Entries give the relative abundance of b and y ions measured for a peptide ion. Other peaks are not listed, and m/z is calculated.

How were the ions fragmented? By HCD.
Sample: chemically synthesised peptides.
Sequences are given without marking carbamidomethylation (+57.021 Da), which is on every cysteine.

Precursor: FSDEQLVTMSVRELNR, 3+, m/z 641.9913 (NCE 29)
(175.119, 5) <y_1>|(235.108, 16) <b_2>|(350.135, 9) <b_3>|(402.246, 3) <y_3>|(437.249, 3) <y_7(2+)>|(479.177, 5) <b_4>|(502.769, 5) <y_8(2+)>|(531.289, 1) <y_4>|(553.293, 32) <y_9(2+)>|(602.827, 59) <y_10(2+)>|
(607.236, 4) <b_5>|(659.369, 68) <y_11(2+)>|(720.320, 2) <b_6>|(723.398, 57) <y_12(2+)>|(787.920, 40) <y_13(2+)>|(845.433, 100) <y_14(2+)>|(888.949, 79) <y_15(2+)>

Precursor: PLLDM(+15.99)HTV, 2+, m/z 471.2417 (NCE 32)
(110.071, 32) <imm H>|(118.086, 20) <y_1>|(211.144, 100) <b_2>|(219.134, 29) <y_2>|(324.228, 10) <b_3>|(356.193, 36) <y_3>|(362.178, 27) <b_6(2+)>|(412.702, 20) <b_7(2+)>|(503.228, 25) <y_4>|(618.255, 26) <y_5>|
(723.349, 13) <b_6>|(731.339, 64) <y_6>|(844.423, 35) <y_7>

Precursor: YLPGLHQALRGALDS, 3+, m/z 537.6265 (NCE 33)
(106.050, 9) <y_1>|(221.077, 6) <y_2>|(277.155, 15) <b_2>|(405.219, 12) <b_7(2+)>|(534.283, 22) <y_10(2+)>|(590.825, 3) <y_11(2+)>|(618.321, 3) <y_6>|(619.336, 8) <y_12(2+)>|(667.862, 100) <y_13(2+)>|(724.404, 2) <y_14(2+)>|
(731.405, 4) <y_7>|(802.442, 11) <y_8>|(930.500, 12) <y_9>|(1067.559, 5) <y_10>|(1237.665, 1) <y_12>

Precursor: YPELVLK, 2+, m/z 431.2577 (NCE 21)
(147.113, 11) <y_1>|(260.197, 5) <y_2>|(261.123, 8) <b_2>|(349.726, 100) <y_6(2+)>|(359.265, 2) <y_3>|(390.166, 2) <b_3>|(472.349, 6) <y_4>|(503.250, 3) <b_4>|(601.392, 26) <y_5>|(602.318, 4) <b_5>|
(698.445, 82) <y_6>|(715.403, 4) <b_6>

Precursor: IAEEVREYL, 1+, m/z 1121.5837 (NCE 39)
(132.102, 8) <y_1>|(185.128, 95) <b_2>|(295.165, 13) <y_2>|(314.171, 80) <b_3>|(443.214, 65) <b_4>|(542.282, 14) <b_5>|(580.309, 14) <y_4>|(679.377, 59) <y_5>|(698.383, 40) <b_6>|(808.420, 24) <y_6>|
(827.426, 11) <b_7>|(1008.500, 100) <y_8>

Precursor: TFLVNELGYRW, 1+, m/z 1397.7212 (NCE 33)
(205.097, 3) <y_1>|(249.123, 90) <b_2>|(361.198, 16) <y_2>|(362.207, 100) <b_3>|(461.276, 24) <b_4>|(524.262, 13) <y_3>|(575.319, 11) <b_5>|(581.283, 26) <y_4>|(694.367, 97) <y_5>|(704.361, 37) <b_6>|
(817.445, 8) <b_7>|(823.410, 17) <y_6>|(874.467, 7) <b_8>|(937.453, 8) <y_7>|(1036.521, 9) <y_8>|(1149.605, 12) <y_9>|(1193.631, 41) <b_10>|(1296.674, 10) <y_10>

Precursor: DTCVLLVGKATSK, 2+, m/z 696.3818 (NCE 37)
(147.113, 15) <y_1>|(217.082, 25) <b_2>|(234.145, 22) <y_2>|(335.193, 28) <y_3>|(345.711, 2) <y_7(2+)>|(377.113, 88) <b_3>|(402.253, 2) <y_8(2+)>|(406.230, 41) <y_4>|(458.795, 2) <y_9(2+)>|(476.181, 50) <b_4>|
(508.329, 1) <y_10(2+)>|(534.325, 18) <y_5>|(588.344, 4) <y_11(2+)>|(589.265, 24) <b_5>|(591.346, 100) <y_6>|(690.414, 86) <y_7>|(702.349, 7) <b_6>|(803.499, 77) <y_8>|(916.583, 82) <y_9>|(1015.651, 22) <y_10>|
(1175.682, 8) <y_11>

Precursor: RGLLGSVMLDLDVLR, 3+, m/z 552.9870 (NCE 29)
(175.119, 6) <y_1>|(288.203, 5) <y_2>|(292.679, 2) <b_6(2+)>|(308.195, 1) <y_5(2+)>|(327.214, 1) <b_3>|(342.214, 5) <b_7(2+)>|(387.271, 14) <y_3>|(407.734, 5) <b_8(2+)>|(422.250, 4) <y_7(2+)>|(440.298, 3) <b_4>|
(464.276, 3) <b_9(2+)>|(487.771, 3) <y_8(2+)>|(497.319, 4) <b_5>|(502.298, 37) <y_4>|(521.789, 1) <b_10(2+)>|(584.352, 33) <b_6>|(615.382, 39) <y_5>|(683.420, 100) <b_7>|(730.409, 99) <y_6>|(814.460, 70) <b_8>|
(843.493, 59) <y_7>|(927.544, 5) <b_9>|(974.534, 24) <y_8>|(1042.571, 14) <b_10>

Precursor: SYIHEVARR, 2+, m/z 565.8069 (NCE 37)
(175.119, 100) <y_1>|(251.103, 40) <b_2>|(384.217, 29) <y_6(2+)>|(440.759, 20) <y_7(2+)>|(501.246, 15) <b_4>|(501.326, 13) <y_4>|(630.368, 16) <y_5>|(767.427, 29) <y_6>

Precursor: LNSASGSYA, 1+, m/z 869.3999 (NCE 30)
(228.134, 86) <b_2>|(253.118, 74) <y_2>|(315.166, 100) <b_3>|(340.150, 20) <y_3>|(386.203, 29) <b_4>|(473.235, 18) <b_5>|(484.204, 33) <y_5>|(530.257, 14) <b_6>|(555.241, 16) <y_6>|(617.289, 36) <b_7>|
(642.273, 15) <y_7>|(780.352, 29) <b_8>

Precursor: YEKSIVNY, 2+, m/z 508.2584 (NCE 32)
(182.081, 100) <y_1>|(293.113, 30) <b_2>|(296.124, 42) <y_2>|(421.208, 15) <b_3>|(508.240, 18) <b_4>|(621.324, 42) <b_5>|(720.393, 43) <b_6>|(723.404, 26) <y_6>|(834.436, 14) <b_7>|(852.446, 10) <y_7>